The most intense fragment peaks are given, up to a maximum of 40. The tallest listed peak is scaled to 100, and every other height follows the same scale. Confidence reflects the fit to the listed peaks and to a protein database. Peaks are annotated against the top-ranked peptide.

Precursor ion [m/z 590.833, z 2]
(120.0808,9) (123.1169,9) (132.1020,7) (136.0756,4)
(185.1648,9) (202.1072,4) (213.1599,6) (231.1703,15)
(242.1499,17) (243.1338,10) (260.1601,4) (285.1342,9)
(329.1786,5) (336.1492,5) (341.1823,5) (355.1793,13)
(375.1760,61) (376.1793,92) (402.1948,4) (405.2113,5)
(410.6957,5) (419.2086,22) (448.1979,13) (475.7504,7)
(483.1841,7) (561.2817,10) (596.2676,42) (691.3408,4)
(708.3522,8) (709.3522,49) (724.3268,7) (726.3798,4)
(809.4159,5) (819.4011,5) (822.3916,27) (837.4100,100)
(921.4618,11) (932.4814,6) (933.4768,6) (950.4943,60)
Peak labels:
132.1020 → y1
213.1599 → y2-H2O
231.1703 → y2
242.1499 → int. IQ
243.1338 → int. EL
355.1793 → b6++
410.6957 → b7-NH3++
419.2086 → b7++
475.7504 → b8++
483.1841 → b4
596.2676 → b5
691.3408 → b6-H2O
709.3522 → b6
809.4159 → a7
819.4011 → b7-H2O
837.4100 → b7
932.4814 → b8-H2O
933.4768 → b8-H2O isotope
950.4943 → b8
First choice: THDELIQLVL (secure)
Calculated monoisotopic mass: 1179.6499 Da
Bond coverage: 6 of 9
Taxon: Homo sapiens
Measured neutral mass: 1179.651 Da

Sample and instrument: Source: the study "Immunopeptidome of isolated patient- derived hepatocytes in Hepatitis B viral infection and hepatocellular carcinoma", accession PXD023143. Source organism: Homo sapiens. Protease treatment was omitted before the peptides were measured. The instrument was Orbitrap Fusion Lumos, and the fragmentation method was HCD.